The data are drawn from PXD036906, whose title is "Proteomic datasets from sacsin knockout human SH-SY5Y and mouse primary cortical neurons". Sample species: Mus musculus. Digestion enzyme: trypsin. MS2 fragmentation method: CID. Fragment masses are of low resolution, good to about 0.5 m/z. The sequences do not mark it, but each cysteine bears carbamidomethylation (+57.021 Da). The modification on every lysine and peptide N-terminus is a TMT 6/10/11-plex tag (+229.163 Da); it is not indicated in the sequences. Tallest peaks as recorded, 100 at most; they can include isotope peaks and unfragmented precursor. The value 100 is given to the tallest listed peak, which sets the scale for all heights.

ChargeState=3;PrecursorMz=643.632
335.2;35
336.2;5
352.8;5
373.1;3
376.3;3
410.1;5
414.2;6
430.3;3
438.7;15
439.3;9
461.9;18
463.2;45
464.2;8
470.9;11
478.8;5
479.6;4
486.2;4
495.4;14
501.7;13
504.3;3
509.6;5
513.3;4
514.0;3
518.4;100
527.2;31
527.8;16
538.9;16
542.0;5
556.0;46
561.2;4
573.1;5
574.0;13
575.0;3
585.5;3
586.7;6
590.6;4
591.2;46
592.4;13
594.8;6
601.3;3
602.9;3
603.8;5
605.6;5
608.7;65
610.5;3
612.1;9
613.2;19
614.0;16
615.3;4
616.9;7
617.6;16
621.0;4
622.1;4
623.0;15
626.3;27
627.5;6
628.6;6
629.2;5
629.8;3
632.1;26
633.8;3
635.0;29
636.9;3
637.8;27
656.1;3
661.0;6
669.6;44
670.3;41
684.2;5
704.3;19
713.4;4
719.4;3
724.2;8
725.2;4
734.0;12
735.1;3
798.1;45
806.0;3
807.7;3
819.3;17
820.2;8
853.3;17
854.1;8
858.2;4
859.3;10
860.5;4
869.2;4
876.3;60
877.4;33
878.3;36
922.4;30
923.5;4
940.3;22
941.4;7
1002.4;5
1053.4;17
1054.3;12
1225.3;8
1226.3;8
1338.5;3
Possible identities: {"ESDYESIGDLQQCR": 0.99}
PTMs: only the fixed ones
Theoretical neutral mass: 1927.8785 Da
Intensity explained: 59%
Bond coverage: 11 of 13
Protein: Phosphoprotein associated with glycosphingolipid-enriched microdomains 1 (Pag1, Q3U1F9)
Location: 411-424
Taxon: Mus musculus
Assignments: 335.2 -> y2 | 410.1 -> y6++ | 438.7 -> y7++ | 463.2 -> y3 | 464.2 -> y3 isotope | 470.9 -> b6++ | 495.4 -> y8++ | 518.4 -> b7-H2O++ | 527.2 -> b7++ | 538.9 -> y9++ | 556.0 -> b8++ | 561.2 -> b3 | 591.2 -> y4 | 613.2 -> b9++ | 637.8 -> precursor-H2O+++ | 669.6 -> b10++ | 704.3 -> y5 | 724.2 -> b4 | 725.2 -> b4 isotope | 734.0 -> b11++ | 798.1 -> b12++ | 819.3 -> y6 | 820.2 -> y6 isotope | 853.3 -> b5 | 854.1 -> b5 isotope | 859.3 -> y7-NH3 | 860.5 -> y7-NH3 isotope | 876.3 -> y7 | 877.4 -> y7 isotope | 878.3 -> b13++ | 940.3 -> b6 | 941.4 -> b6 isotope | 1053.4 -> b7 | 1054.3 -> b7 isotope | 1225.3 -> b9 | 1338.5 -> b10